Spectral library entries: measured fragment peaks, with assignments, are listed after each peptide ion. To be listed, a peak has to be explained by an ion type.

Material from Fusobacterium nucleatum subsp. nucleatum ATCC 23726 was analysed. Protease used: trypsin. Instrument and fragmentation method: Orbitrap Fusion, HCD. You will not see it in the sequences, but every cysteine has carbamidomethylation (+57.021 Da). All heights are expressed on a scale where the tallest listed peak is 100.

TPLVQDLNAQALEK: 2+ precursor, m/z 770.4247
<pre>
- 130.087 | 14 (y1-NH3)
- 147.113 | 27 (y1)
- 171.113 | 40 (a2)
- 183.150 | 28 (internal-PL-CO)
- 199.108 | 50 (b2)
- 200.103 | 6 (internal-AQ)
- 211.145 | 41 (internal-PL)
- 215.140 | 12 (internal-LE-CO)
- 228.135 | 10 (internal-VQ)
- 243.135 | 20 (internal-LE)
- 244.094 | 8 (internal-QD)
- 258.146 | 21 (y2-H2O)
- 276.156 | 16 (y2)
- 294.182 | 32 (b3-H2O)
- 310.214 | 17 (internal-PLV)
- 312.193 | 100 (b3)
- 314.148 | 6 (internal-NAQ)
- 314.172 | 16 (internal-ALE)
- 343.163 | 11 (internal-VQD)
- 383.267 | 20 (a4)
- 385.184 | 6 (internal-NAQA)
- 389.241 | 17 (y3)
- 393.251 | 6 (b4-H2O)
- 411.262 | 25 (b4)
- 414.200 | 7 (internal-DLNA)
- 427.234 | 6 (internal-LNAQ)
- 438.273 | 7 (internal-PLVQ)
- 460.278 | 30 (y4)
- 553.301 | 6 (internal-PLVQD)
- 571.311 | 9 (y5-NH3)
- 588.337 | 15 (y5)
- 654.348 | 10 (b6)
- 659.375 | 21 (y6)
- 719.902 | 7 (y13 2+)
- 773.418 | 21 (y7)
- 881.476 | 8 (b8)
- 886.503 | 21 (y8)
- 1001.529 | 30 (y9)
- 1111.579 | 7 (y10-H2O)
- 1112.563 | 30 (y10-NH3)
- 1129.588 | 37 (y10)
- 1228.656 | 29 (y11)
- 1341.741 | 10 (y12)
</pre>
Confidence in the match: very high

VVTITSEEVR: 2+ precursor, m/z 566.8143
<pre>
- 158.093 | 4 (y1-NH3)
- 171.149 | 71 (a2)
- 173.129 | 5 (internal-VT-CO)
- 175.119 | 22 (y1)
- 183.113 | 3 (internal-VT-H2O)
- 187.144 | 36 (internal-TI-CO)
- 197.129 | 3 (internal-TI-H2O)
- 199.144 | 34 (b2)
- 201.124 | 9 (internal-VT)
- 215.139 | 12 (internal-TI)
- 217.082 | 3 (internal-SE)
- 257.161 | 4 (y2-NH3)
- 274.188 | 21 (y2)
- 282.182 | 18 (b3-H2O)
- 300.193 | 14 (b3)
- 316.188 | 3 (internal-TIT)
- 346.125 | 3 (internal-SEE)
- 403.231 | 8 (y3)
- 447.173 | 4 (internal-TSEE)
- 508.276 | 3 (y9-H2O 2+)
- 532.273 | 6 (y4)
- 601.351 | 4 (b6)
- 619.306 | 22 (y5)
- 702.344 | 3 (y6-H2O)
- 703.330 | 3 (y6-NH3)
- 720.354 | 85 (y6)
- 833.438 | 29 (y7)
- 916.479 | 7 (y8-H2O)
- 934.485 | 100 (y8)
- 1033.554 | 7 (y9)
</pre>
Confidence in the match: very high

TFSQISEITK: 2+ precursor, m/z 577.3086
<pre>
- 120.081 | 23 (immonium F)
- 129.102 | 28 (y1-H2O)
- 130.086 | 12 (y1-NH3)
- 147.113 | 32 (y1)
- 199.072 | 3 (internal-SE-H2O)
- 201.124 | 3 (internal-IS)
- 215.139 | 4 (internal-IT)
- 216.098 | 17 (internal-SQ)
- 217.082 | 6 (internal-SE)
- 221.129 | 100 (a2)
- 230.150 | 3 (y2-H2O)
- 235.108 | 3 (internal-FS)
- 248.161 | 14 (y2)
- 249.124 | 16 (b2)
- 312.156 | 5 (internal-ISE-H2O)
- 329.183 | 7 (internal-SQI)
- 330.166 | 7 (internal-ISE)
- 336.156 | 3 (b3)
- 361.245 | 9 (y3)
- 431.215 | 3 (internal-SEIT)
- 490.288 | 4 (y4)
- 690.405 | 16 (y6)
- 801.438 | 6 (y7-NH3)
- 818.464 | 4 (y7)
- 887.487 | 3 (y8-H2O)
- 905.495 | 26 (y8)
</pre>
Confidence in the match: very high

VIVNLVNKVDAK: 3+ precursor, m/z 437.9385
<pre>
- 129.102 | 29 (y1-H2O)
- 130.086 | 12 (y1-NH3)
- 147.113 | 21 (y1)
- 185.165 | 100 (a2)
- 200.140 | 26 (y2-H2O)
- 201.124 | 5 (y2-NH3)
- 213.160 | 28 (b2)
- 218.150 | 35 (y2)
- 327.203 | 34 (internal-IVN)
- 333.178 | 16 (y3)
- 342.214 | 10 (internal-VNK)
- 343.198 | 4 (internal-KVD)
- 414.236 | 4 (y4-H2O)
- 432.246 | 15 (y4)
- 441.283 | 8 (internal-VNKV)
- 457.242 | 10 (internal-NKVD)
- 560.341 | 10 (y5)
- 657.359 | 5 (y6-NH3)
- 674.384 | 23 (y6)
- 773.453 | 24 (y7)
- 886.538 | 9 (y8)
- 1000.580 | 7 (y9)
</pre>
Confidence in the match: very high

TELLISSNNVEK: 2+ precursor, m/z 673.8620
<pre>
- 129.102 | 19 (y1-H2O)
- 130.086 | 7 (y1-NH3)
- 147.113 | 14 (y1)
- 199.181 | 17 (internal-LL-CO)
- 201.124 | 17 (internal-IS)
- 202.083 | 6 (internal-SN)
- 203.103 | 35 (a2)
- 215.139 | 7 (internal-EL-CO)
- 227.176 | 10 (internal-LL)
- 229.119 | 9 (internal-VE)
- 231.098 | 100 (b2)
- 243.134 | 5 (internal-EL)
- 258.145 | 5 (y2-H2O)
- 276.156 | 6 (y2)
- 326.172 | 7 (b3-H2O)
- 344.182 | 52 (b3)
- 375.225 | 5 (y3)
- 403.158 | 7 (internal-SSNN)
- 415.196 | 5 (internal-SNNV)
- 429.272 | 4 (a4)
- 457.267 | 10 (b4)
- 489.268 | 6 (y4)
- 603.312 | 5 (y5)
- 690.342 | 12 (y6)
- 760.353 | 5 (y7-NH3)
- 777.375 | 45 (y7)
- 890.459 | 36 (y8)
- 1003.543 | 18 (y9)
- 1116.626 | 8 (y10)
</pre>
Confidence in the match: very high